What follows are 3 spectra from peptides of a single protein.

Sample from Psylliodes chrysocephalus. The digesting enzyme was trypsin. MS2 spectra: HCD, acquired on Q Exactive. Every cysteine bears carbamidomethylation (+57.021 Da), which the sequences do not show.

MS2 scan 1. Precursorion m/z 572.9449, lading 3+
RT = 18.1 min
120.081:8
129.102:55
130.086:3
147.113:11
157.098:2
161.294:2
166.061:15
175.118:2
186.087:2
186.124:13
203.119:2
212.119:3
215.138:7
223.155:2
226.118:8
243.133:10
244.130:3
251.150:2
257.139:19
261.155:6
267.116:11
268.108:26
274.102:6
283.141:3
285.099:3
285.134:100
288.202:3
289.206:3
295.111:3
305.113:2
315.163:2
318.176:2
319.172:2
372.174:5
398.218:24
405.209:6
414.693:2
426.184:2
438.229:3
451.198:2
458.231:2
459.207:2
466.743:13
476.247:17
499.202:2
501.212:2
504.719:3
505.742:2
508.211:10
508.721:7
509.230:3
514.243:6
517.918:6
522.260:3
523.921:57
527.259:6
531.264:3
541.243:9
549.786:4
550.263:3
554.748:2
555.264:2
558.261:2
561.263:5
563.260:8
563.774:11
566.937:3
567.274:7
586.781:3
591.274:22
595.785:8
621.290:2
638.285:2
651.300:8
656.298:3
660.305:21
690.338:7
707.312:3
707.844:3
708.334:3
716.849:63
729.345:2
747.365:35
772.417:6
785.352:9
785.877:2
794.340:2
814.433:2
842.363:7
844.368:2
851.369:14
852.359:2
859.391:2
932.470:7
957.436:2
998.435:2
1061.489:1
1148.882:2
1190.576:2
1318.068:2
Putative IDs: {"FHIEEEGKGVDASGNK": "99%"}
Explained peaks:
- imm F, 120.081
- y1-H2O, 129.102
- y1-NH3, 130.086
- y1, 147.113
- int(GV), 157.098
- int(GK), 186.124
- int(IE-CO), 215.138
- int(HI-CO), 223.155
- int(IE), 243.133
- y2-NH3, 244.130
- int(HI), 251.150
- a2, 257.139
- y2, 261.155
- int(DAS), 274.102
- b2, 285.134
- y3, 318.176
- int(IEE), 372.174
- b3, 398.218
- y4, 405.209
- y9(2+), 438.229
- y5-H2O, 458.231
- y10(2+), 466.743
- y5, 476.247
- b9-NH3(2+), 505.742
- b9(2+), 514.243
- y11-H2O(2+), 522.260
- y15(3+), 523.921
- b4, 527.259
- y11(2+), 531.264
- b10-NH3(2+), 555.264
- b10(2+), 563.774
- precursor-H2O(3+), 566.937
- precursor-NH3(3+), 567.274
- y12-H2O(2+), 586.781
- y6, 591.274
- y12(2+), 595.785
- b11(2+), 621.290
- b5-H2O, 638.285
- y13-H2O(2+), 651.300
- b5, 656.298
- y13(2+), 660.305
- y7, 690.338
- y14-H2O(2+), 707.844
- y14-NH3(2+), 708.334
- y14(2+), 716.849
- y8-H2O, 729.345
- y8, 747.365
- b6, 785.352
- b7, 842.363
- y10, 932.470
- y12, 1190.576

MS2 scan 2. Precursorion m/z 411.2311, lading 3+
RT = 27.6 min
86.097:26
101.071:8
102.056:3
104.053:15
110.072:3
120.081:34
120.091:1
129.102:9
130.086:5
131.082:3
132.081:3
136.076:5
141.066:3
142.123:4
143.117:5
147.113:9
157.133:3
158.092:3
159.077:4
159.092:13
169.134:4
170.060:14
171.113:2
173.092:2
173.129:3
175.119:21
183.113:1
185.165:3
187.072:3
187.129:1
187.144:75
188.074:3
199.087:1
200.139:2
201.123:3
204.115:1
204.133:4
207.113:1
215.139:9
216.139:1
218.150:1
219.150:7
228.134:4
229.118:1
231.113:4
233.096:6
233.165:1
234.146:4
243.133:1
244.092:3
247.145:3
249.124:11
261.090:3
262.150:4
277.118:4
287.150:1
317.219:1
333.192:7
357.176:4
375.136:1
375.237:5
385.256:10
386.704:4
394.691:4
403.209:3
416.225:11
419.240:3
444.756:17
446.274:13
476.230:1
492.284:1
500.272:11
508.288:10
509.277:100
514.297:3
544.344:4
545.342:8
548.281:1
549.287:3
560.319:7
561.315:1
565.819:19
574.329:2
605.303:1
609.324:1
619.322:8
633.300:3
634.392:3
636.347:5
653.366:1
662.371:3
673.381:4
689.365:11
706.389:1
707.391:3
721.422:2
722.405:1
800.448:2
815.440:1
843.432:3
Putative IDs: {"TIEAFREPLR": "99%"}
Explained peaks:
- imm L/I, 86.097
- imm E, 102.056
- imm F, 120.081
- y1-NH3, 158.092
- y1, 175.119
- a2, 187.144
- b2, 215.139
- int(IE), 243.133
- y3, 385.256
- y7(2+), 444.756
- y8-H2O(2+), 500.272
- y8(2+), 509.277
- y4, 514.297
- y9(2+), 565.819
- y6-NH3, 800.448

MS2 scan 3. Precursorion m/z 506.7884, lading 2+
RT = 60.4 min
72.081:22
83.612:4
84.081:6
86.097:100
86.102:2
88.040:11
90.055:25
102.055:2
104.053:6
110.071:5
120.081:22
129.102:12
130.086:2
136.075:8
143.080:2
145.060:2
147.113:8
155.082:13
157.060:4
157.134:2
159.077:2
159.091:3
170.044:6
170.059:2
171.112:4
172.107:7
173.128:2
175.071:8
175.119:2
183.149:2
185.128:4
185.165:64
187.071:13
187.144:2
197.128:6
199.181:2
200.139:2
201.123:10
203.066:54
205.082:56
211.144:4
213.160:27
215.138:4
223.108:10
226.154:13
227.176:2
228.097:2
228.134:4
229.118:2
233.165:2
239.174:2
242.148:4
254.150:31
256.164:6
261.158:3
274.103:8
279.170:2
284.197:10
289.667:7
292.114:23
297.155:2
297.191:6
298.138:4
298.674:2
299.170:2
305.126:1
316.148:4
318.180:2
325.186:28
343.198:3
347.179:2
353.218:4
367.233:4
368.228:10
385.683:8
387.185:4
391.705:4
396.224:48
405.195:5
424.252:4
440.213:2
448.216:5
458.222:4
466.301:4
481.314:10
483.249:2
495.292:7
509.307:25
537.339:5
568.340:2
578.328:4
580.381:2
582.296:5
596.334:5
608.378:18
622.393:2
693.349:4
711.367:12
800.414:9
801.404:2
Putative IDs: {"VLPGVAALSDA": "99%"}
Explained peaks:
- imm V, 72.081
- imm L/I, 86.097
- imm D, 88.040
- y1, 90.055
- int(AA), 143.080
- int(PG), 155.082
- int(AL-CO), 157.134
- int(VA), 171.112
- int(LS-CO), 173.128
- int(SD-CO), 175.071
- int(LP-CO), 183.149
- int(AL), 185.128
- a2, 185.165
- y2-H2O, 187.071
- int(LS), 201.123
- int(SD), 203.066
- y2, 205.082
- int(LP), 211.144
- b2, 213.160
- int(GVA), 228.134
- int(VAA), 242.148
- int(PGV), 254.150
- int(AAL), 256.164
- y3-H2O, 274.103
- y3, 292.114
- int(LSD-H2O), 298.138
- int(GVAA), 299.170
- int(LSD), 316.148
- int(PGVA), 325.186
- int(AALS), 343.198
- b4, 367.233
- y4-H2O, 387.185
- int(PGVAA), 396.224
- y4, 405.195
- y5-H2O, 458.222
- b5, 466.301
- int(PGVAAL), 509.307
- b6, 537.339
- a7, 580.381
- b7, 608.378
- y9, 800.414

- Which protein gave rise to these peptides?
  Phosphoglycerate kinase (PSYICH_LOCUS11783, A0A9P0D9P9).

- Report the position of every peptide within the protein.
  FHIEEEGKGVDASGNK (151-166), TIEAFREPLR (347-356), VLPGVAALSDA (434-444).

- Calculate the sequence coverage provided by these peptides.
  The covered part amounts to 37 of 444 residues (8%).